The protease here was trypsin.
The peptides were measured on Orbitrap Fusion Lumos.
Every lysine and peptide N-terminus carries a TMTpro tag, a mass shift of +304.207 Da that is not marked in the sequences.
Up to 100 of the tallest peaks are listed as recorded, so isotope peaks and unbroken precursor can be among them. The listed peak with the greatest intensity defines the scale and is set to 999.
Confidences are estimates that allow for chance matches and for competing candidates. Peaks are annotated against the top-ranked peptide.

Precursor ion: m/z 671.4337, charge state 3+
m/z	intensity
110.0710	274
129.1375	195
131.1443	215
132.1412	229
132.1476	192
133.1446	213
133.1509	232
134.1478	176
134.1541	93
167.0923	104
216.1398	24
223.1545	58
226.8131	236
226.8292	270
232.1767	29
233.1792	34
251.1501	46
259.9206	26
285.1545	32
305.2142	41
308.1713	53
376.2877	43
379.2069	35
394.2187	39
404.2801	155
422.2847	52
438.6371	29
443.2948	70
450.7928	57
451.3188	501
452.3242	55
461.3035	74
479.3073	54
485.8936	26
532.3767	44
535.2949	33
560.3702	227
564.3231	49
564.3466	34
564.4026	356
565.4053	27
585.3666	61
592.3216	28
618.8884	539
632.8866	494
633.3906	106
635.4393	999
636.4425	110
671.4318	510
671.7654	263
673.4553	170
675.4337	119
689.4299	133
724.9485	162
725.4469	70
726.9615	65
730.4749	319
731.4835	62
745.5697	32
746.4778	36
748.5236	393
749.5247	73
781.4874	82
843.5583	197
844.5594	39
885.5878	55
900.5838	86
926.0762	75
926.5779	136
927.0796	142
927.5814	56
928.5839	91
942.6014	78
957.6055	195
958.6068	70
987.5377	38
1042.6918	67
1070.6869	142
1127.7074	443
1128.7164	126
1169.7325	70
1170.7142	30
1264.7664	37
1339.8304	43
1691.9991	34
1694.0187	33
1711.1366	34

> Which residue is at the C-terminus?
Lysine, i.e. K.

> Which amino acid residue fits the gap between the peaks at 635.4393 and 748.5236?
Gap 113.0843: leucine or isoleucine (L/I), residue mass 113.0841.

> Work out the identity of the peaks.
110.0710  Imm-H
129.1375  reporter ion
131.1443  reporter ion
132.1412  reporter ion
132.1476  reporter ion
133.1446  reporter ion
133.1509  reporter ion
134.1478  reporter ion
134.1541  reporter ion
223.1545  HI-CO internal
251.1501  HI internal
285.1545  GIGG internal
305.2142  tag ion
308.1713  LGH internal
376.2877  a1
379.2069  GHIA internal
404.2801  b1
443.2948  y5++
451.3188  y1
452.3242  y1 13C
461.3035  b2
532.3767  a3
560.3702  b3
564.4026  y2
565.4053  y2 13C
585.3666  y9++
632.8866  b11++
633.3906  b11++ 13C
635.4393  y3
636.4425  y3 13C
671.4318  parent+++
671.7654  parent+++ 13C
673.4553  b4
689.4299  b12++
724.9485  b13++
725.4469  b13++ 13C
726.9615  y12++
730.4749  b5
731.4835  b5 13C
748.5236  y4
749.5247  y4 13C
781.4874  b14++
843.5583  b6
844.5594  b6 13C
885.5878  y5
900.5838  b7
942.6014  y6
957.6055  b8
958.6068  b8 13C
1042.6918  a9
1070.6869  b9
1127.7074  b10
1128.7164  b10 13C
1169.7325  y9
1264.7664  b11
1339.8304  y11

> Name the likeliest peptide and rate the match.
VGVIGIGGLGHIAIK
ID confidence: 0.99
Close rivals: none close

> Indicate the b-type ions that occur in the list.
b1, b2, b3, b4, b5, b6, b7, b8, b9, b10, b11, b12, b13 and b14.

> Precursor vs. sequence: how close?
Calculated m/z: 671.4340; error: -0.5 ppm.